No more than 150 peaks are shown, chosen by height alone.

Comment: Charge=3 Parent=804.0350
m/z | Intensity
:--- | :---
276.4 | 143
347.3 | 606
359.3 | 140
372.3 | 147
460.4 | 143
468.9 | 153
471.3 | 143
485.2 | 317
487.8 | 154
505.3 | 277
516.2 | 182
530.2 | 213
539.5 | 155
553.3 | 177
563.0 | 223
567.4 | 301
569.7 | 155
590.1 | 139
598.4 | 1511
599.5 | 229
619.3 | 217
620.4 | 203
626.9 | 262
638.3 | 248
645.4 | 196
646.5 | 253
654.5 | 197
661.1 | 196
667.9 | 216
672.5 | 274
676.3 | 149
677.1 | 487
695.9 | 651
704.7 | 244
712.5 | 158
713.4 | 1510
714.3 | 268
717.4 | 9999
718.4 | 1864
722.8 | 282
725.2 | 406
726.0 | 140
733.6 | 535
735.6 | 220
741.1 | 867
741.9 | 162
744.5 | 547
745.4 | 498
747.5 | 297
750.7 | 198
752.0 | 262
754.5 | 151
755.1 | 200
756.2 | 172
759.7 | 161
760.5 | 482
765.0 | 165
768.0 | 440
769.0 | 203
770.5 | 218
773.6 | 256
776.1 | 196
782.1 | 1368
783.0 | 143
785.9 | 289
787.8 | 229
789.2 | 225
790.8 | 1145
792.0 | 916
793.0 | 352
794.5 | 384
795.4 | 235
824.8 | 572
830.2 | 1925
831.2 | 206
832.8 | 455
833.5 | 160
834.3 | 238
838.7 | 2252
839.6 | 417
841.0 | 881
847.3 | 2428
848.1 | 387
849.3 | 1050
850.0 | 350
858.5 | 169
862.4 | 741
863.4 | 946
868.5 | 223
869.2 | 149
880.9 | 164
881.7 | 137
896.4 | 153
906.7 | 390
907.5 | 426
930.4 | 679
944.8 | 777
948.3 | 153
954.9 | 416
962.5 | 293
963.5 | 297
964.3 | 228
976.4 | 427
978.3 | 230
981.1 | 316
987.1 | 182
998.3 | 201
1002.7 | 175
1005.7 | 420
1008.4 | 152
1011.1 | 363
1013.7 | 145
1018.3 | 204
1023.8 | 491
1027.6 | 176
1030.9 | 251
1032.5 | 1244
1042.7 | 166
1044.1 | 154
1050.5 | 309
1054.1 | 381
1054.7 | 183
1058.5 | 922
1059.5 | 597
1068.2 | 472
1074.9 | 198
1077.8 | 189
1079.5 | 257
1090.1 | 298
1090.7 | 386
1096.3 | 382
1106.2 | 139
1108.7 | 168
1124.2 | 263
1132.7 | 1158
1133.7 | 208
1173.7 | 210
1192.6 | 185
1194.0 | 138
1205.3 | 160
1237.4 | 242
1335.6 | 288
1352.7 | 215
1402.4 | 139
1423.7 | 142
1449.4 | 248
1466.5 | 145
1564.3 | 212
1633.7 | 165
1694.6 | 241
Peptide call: AGKDIIDGC[Carbamidomethyl]C[Carbamidomethyl]FDNNLPC[Carbamidomethyl]IAEK [0.99]
Modifications: carbamidomethylation on C9, carbamidomethylation on C10 and carbamidomethylation on C17
Calculated mass: 2409.0763 Da
Matched intensity: 49%
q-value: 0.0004
From protein: Aldehyde dehydrogenase EutE (sucD, A0A1F2PGT7)
Protein positions: 260-280
Neutral mass: 2409.083 Da
Fragment ions: y3 = 347.3; b5 = 485.2; b6 = 598.4; b6 13C = 599.5; b11 2+ = 619.3; b7 = 713.4; b7 13C = 714.3; y6 = 717.4; y6 13C = 718.4; y12 2+ = 741.1; b8 = 770.5; b14-H2O 2+ = 782.1; b14 2+ = 790.8; y7 = 830.2; y7 13C = 831.2; b15-H2O 2+ = 838.7; b15 2+ = 847.3; y14 2+ = 849.3; b9 = 930.4; y16 2+ = 963.5; b18 2+ = 1032.5; y9 = 1058.5; y9 13C = 1059.5; b20 2+ or y19-H2O 2+ = 1132.7; y10 = 1173.7; b12 = 1352.7

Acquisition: The study covers Acetobacterium wieringae and Anaerotignum neopropionicum DSM 3847. The sample: strain: Acetobacterium wieringae strain JM + Anaerotignum neopropionicum DSM 3847; material: cell pellet; treatment: carbon monoxide with 20 mM acetate; medium: basal medium with 1 mM formate, 0.1 g/L yeast extract, 20 mM acetate, CO/N2/CO2 (50:30:20) headspace; time: day 4; extract: SDS lysate, in-gel trypsin digest; fraction: gel slice 2. The protease used was trypsin. Acquisition details: instrument LTQ Orbitrap, fragmentation CID. MS2 resolution: low (0.5 m/z tolerance).